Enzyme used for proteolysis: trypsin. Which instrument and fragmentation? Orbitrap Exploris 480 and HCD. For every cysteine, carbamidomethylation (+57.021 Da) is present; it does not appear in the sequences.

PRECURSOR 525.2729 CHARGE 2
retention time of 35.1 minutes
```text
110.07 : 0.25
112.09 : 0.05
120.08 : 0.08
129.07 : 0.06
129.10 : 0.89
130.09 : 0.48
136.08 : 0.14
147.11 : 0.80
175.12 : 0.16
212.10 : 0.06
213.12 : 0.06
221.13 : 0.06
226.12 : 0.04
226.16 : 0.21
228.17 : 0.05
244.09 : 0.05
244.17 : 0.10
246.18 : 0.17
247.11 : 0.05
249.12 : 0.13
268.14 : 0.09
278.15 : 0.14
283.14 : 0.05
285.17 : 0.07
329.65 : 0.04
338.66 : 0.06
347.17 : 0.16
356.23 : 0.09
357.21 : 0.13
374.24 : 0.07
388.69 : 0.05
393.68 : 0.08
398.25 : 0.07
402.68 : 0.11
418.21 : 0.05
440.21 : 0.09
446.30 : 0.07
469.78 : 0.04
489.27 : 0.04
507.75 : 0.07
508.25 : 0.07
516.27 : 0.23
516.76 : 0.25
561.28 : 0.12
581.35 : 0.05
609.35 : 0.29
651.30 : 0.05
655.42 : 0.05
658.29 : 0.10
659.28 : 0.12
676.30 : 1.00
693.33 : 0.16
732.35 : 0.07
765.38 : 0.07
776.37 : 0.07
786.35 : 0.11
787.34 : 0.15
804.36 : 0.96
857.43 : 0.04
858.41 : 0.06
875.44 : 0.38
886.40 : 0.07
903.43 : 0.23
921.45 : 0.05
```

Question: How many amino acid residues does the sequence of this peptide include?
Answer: Length: 8 residues.

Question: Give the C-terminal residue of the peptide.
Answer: K = lysine.

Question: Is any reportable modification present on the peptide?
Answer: Modifications to report: none.

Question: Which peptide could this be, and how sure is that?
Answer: QRFEDQVK
Posterior probability: 0.99

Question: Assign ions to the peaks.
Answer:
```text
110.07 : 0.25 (unassigned)
112.09 : 0.05 (imm R-NH3)
120.08 : 0.08 (imm F)
129.07 : 0.06 (unassigned)
129.10 : 0.89 (y1-H2O+)
130.09 : 0.48 (y1-NH3+)
136.08 : 0.14 (unassigned)
147.11 : 0.80 (y1+)
175.12 : 0.16 (unassigned)
212.10 : 0.06 (unassigned)
213.12 : 0.06 (unassigned)
221.13 : 0.06 (unassigned)
226.12 : 0.04 (unassigned)
226.16 : 0.21 (unassigned)
228.17 : 0.05 (y2-H2O+)
244.09 : 0.05 (DQ internal)
244.17 : 0.10 (unassigned)
246.18 : 0.17 (y2+)
247.11 : 0.05 (unassigned)
249.12 : 0.13 (unassigned)
268.14 : 0.09 (b2-NH3+)
278.15 : 0.14 (unassigned)
283.14 : 0.05 (unassigned)
285.17 : 0.07 (b2+)
329.65 : 0.04 (b5-H2O++)
338.66 : 0.06 (b5++)
347.17 : 0.16 (unassigned)
356.23 : 0.09 (y3-H2O+)
357.21 : 0.13 (y3-NH3+)
374.24 : 0.07 (y3+)
388.69 : 0.05 (unassigned)
393.68 : 0.08 (b6-H2O++)
398.25 : 0.07 (unassigned)
402.68 : 0.11 (b6++)
418.21 : 0.05 (unassigned)
440.21 : 0.09 (unassigned)
446.30 : 0.07 (unassigned)
469.78 : 0.04 (unassigned)
489.27 : 0.04 (y4+)
507.75 : 0.07 (unassigned)
508.25 : 0.07 (unassigned)
516.27 : 0.23 (p-H2O++)
516.76 : 0.25 (p-NH3++)
561.28 : 0.12 (b4+)
581.35 : 0.05 (unassigned)
609.35 : 0.29 (unassigned)
651.30 : 0.05 (unassigned)
655.42 : 0.05 (unassigned)
658.29 : 0.10 (b5-H2O+)
659.28 : 0.12 (b5-NH3+)
676.30 : 1.00 (b5+)
693.33 : 0.16 (unassigned)
732.35 : 0.07 (unassigned)
765.38 : 0.07 (y6+)
776.37 : 0.07 (a6+)
786.35 : 0.11 (b6-H2O+)
787.34 : 0.15 (b6-NH3+)
804.36 : 0.96 (b6+)
857.43 : 0.04 (unassigned)
858.41 : 0.06 (unassigned)
875.44 : 0.38 (a7+)
886.40 : 0.07 (b7-NH3+)
903.43 : 0.23 (b7+)
921.45 : 0.05 (unassigned)
```

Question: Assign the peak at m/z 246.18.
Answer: That's y2+ at m/z 246.18, in other words the last 2 residues (VK), charge 1+.

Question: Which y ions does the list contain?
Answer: y1, y2, y3, y4 and y6.

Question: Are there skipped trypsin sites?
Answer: 1 missed: after R2.